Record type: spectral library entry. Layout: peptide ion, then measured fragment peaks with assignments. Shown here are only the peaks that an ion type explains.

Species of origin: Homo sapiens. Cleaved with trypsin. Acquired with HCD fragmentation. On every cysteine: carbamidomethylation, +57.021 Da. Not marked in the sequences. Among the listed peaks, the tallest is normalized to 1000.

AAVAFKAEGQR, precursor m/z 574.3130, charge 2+
- 560.2769=1000 "y5"
- 835.4380=948 "y7"
- 688.3704=836 "y6"
- 906.4747=834 "y8"
- 242.1489=738 "b3"
- 453.7412=495 "y8++"
- 503.2751=479 "y9++"
- 313.1857=408 "b4"
- 360.1977=279 "y3"
- 489.2385=225 "y4"
- 418.2227=222 "y7++"
- 143.0810=182 "b2"
- 538.7945=160 "y10++"
- 276.1695=157 "int. FK"
- 175.1184=141 "y1"
- 1005.5411=141 "y9"
- 344.6889=131 "y6++"
- 285.1914=99 "a4"
- 460.2544=95 "b5"
- 115.0865=91 "a2"
- 432.2589=84 "a5"
- 659.3882=74 "b7"
- 788.4341=66 "b8"
- 171.1121=64 "int. AV"
- 120.0804=61 "immonium F"
- 565.3068=52 "prec-H2O++"
- 389.2169=52 "int. AVAF"
- 889.4474=42 "y8-NH3"
- 818.4100=40 "y7-NH3"
- 191.1173=40 "int. AF-CO"
- 143.1173=39 "int. AV-CO"
- 671.3440=37 "y6-NH3"
- 494.2711=19 "y9-H2O++"
- 318.1797=17 "int. VAF"
- 219.1119=17 "int. AF"
- 494.7601=15 "y9-NH3++"
- 347.2068=15 "int. AFK"
- 445.2321=14 "y8-NH3++"
- 542.2703=14 "y5-H2O"
- 224.1376=12 "b3-H2O"
Probability correct: 99%

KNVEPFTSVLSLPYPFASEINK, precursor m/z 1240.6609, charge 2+
- 1165.5911=1000 "y10"
- 905.4743=626 "y8"
- 471.2572=408 "b4"
- 1315.7292=376 "b12"
- 1365.7097=235 "y12"
- 261.1564=221 "y2"
- 590.3154=206 "y5"
- 2010.0657=199 "y18"
- 1478.7920=197 "y13"
- 1115.6118=193 "b10"
- 129.1027=170 "y1-H2O"
- 1278.6764=159 "y11"
- 1002.5292=156 "b9"
- 1575.8466=147 "b14"
- 1297.7185=144 "b12-H2O"
- 374.2405=124 "y3"
- 661.3550=123 "y6"
- 453.2465=121 "b4-H2O"
- 1202.6455=115 "b11"
- 1232.1532=114 "prec-NH3++"
- 342.2144=107 "b3"
- 816.4273=94 "b7"
- 503.2833=93 "y4"
- 715.3801=92 "b6"
- 1664.8951=89 "y15"
- 243.1459=86 "b2"
- 532.2410=86 "int. PFASE"
- 343.1621=86 "int. NVE"
- 226.1188=82 "b2-NH3"
- 454.2277=78 "b4-NH3"
- 903.4580=77 "b8"
- 316.1664=76 "int. PFA"
- 1148.5691=69 "y10-NH3"
- 245.1290=67 "int. PF"
- 214.1187=67 "int. NV"
- 443.2627=66 "a4"
- 346.1767=65 "int. PFT"
- 984.5177=63 "b9-H2O"
- 1231.6547=61 "prec-H2O++"
- 888.4468=59 "y8-NH3"
- 1184.6361=54 "b11-H2O"
- 1068.5367=52 "y9"
- 325.1876=50 "b3-NH3"
- 1765.9377=50 "y16"
- 217.1340=46 "int. PF-CO"
- 147.1132=45 "y1"
- 576.2828=44 "int. PYPFA"
- 1147.5814=42 "y10-H2O"
- 532.2792=40 "int. PFTSV"
- 1287.7360=40 "a12"
- 244.1294=40 "y2-NH3"
- 808.4175=40 "y7"
- 324.2044=38 "b3-H2O"
- 645.3670=37 "int. PFTSVL"
- 433.2094=37 "int. PFTS"
- 798.4163=37 "b7-H2O"
- 1087.6190=35 "a10"
- 505.2477=35 "int. PYPF"
- 1557.8379=34 "b14-H2O"
- 887.4604=34 "y8-H2O"
- 186.1242=33 "int. NV-CO"
- 985.5083=33 "b9-NH3"
- 228.1344=33 "int. IN"
- 403.1989=30 "int. PFAS"
- 1098.5944=30 "b10-NH3"
- 200.1398=30 "int. IN-CO"
- 120.0813=29 "immonium F"
- 1097.6056=29 "b10-H2O"
- 687.3819=29 "a6"
- 130.0867=29 "y1-NH3"
- 328.1669=28 "int. PFT-H2O"
Probability correct: 99%